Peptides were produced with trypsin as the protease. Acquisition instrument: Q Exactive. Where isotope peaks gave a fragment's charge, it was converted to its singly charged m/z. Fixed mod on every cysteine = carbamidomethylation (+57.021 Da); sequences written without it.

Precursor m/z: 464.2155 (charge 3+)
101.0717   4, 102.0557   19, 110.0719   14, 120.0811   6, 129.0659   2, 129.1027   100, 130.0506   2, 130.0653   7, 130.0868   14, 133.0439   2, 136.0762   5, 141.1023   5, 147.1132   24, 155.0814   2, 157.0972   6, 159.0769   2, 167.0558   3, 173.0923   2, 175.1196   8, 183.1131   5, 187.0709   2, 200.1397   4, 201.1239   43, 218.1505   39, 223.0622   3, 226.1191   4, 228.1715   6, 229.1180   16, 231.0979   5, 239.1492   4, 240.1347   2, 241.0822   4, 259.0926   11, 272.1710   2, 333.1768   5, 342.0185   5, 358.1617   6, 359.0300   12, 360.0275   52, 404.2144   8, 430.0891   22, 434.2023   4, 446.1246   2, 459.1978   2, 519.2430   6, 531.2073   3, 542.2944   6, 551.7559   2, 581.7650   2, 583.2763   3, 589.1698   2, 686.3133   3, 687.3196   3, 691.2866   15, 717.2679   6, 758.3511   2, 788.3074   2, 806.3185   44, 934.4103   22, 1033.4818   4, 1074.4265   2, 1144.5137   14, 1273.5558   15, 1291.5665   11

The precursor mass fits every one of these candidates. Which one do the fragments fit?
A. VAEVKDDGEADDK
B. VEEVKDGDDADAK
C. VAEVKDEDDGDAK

(B)
How many b and y ions match? 2 for A, 13 for B and 4 for C.

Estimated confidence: 0.99
Peak annotations: 129.10 (y_1-H2O), 806.32 (y_8), 201.12 (a_2), 218.15 (y_2), 147.11 (y_1), 934.41 (y_9), 102.06 (imm E), 229.12 (b_2), 691.29 (y_7), 1273.56 (y_12-H2O), 1144.51 (y_11-H2O), 130.09 (y_1-NH3), 1291.57 (y_12), 259.09 (internal EE), 404.21 (y_4), 519.24 (y_5), 228.17 (internal VK), 358.16 (b_3), 231.10 (internal EE-CO), 333.18 (y_3), 1033.48 (y_10), 200.14 (y_2-H2O), 241.08 (internal EE-H2O), 581.77 (y_11++), 459.20 (y_9-NH3++), 159.08 (internal DA-CO), 788.31 (y_8-H2O), 187.07 (internal DA)